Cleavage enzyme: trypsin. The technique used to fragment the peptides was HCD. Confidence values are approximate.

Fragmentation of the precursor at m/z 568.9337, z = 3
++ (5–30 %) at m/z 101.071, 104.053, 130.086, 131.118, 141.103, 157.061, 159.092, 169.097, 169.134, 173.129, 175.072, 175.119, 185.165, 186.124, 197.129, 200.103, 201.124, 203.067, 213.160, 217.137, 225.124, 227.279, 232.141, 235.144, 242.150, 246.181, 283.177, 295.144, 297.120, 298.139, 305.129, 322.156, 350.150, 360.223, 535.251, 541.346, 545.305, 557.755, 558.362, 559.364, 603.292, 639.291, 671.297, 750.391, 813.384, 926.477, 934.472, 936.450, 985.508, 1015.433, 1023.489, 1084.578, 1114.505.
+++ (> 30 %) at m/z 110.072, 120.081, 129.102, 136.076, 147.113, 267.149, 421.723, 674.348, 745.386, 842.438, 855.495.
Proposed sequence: LQWYVSEQHEEEK, high, 99%
Mods: none | Molecular formula: C76H109N19O26 | Error: +0.1 ppm | Explained intensity: 27% | Bonds covered: 6 of 12 | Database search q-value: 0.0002 | Peptide ends: one end was not made by the enzyme
Peak labels: imm(Q) = 101.07; imm(H) = 110.07; y1-H2O+ = 129.10; y1-NH3+ = 130.09; imm(Y) = 136.08; y1+ = 147.11; imm(W) = 159.09; b2-NH3+ = 225.12; b2+ = 242.15; y9++ = 557.76; y10++ = 639.29; y5+ = 671.30; y8+ = 1015.43; y9+ = 1114.51